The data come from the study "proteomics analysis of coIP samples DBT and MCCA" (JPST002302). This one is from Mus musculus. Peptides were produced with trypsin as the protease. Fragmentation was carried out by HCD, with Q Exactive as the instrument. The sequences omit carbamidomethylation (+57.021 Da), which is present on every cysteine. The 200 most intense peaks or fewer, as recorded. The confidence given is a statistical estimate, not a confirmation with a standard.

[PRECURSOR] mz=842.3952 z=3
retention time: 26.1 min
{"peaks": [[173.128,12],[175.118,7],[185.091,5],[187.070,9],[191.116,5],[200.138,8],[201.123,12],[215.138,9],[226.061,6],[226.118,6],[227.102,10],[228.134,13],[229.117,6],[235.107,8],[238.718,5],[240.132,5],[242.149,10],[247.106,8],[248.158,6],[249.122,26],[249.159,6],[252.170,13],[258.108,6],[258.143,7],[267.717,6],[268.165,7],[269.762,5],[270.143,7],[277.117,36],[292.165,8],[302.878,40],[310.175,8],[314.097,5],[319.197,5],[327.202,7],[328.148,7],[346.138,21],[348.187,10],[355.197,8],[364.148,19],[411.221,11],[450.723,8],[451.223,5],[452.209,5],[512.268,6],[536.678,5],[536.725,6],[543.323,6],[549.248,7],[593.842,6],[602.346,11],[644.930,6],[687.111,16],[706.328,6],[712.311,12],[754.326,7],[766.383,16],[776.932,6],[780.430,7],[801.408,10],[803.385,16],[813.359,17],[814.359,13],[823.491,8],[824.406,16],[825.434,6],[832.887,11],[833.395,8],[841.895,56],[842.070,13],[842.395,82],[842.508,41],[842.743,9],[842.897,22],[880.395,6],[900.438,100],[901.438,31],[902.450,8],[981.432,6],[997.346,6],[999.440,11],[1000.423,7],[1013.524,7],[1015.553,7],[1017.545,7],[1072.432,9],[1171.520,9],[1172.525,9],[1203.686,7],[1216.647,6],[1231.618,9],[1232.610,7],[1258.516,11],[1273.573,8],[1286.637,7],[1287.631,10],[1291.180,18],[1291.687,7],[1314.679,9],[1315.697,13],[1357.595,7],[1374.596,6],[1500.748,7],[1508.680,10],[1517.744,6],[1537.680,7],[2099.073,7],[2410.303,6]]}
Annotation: 348.187 y4, 706.328 y7 +KDD, 803.385 y8 +P, 900.438 y9 +P, 450.723 y9++, 1013.524 y10 +L, 1286.637 y12 +SW, 1500.748 y14 +TL, 824.406 y15++ +M(+15.99), 277.117 b2 +FE, 364.148 b3 +S, 346.138 b3-H2O, 249.122 a2, 842.395 precursor+++, 451.223 y9++ iso1, 901.438 y9 iso1, 1287.631 y12 iso1
Best candidate: FESISADQM(+15.99)TLSWLPPKDDGGSK
Reliability: 0.90
Theoretical neutral mass: 2524.1792 Da
Matched intensity: 32%
Bonds covered: 10 of 22
Species: Mus musculus
Measured neutral mass: 2524.164 Da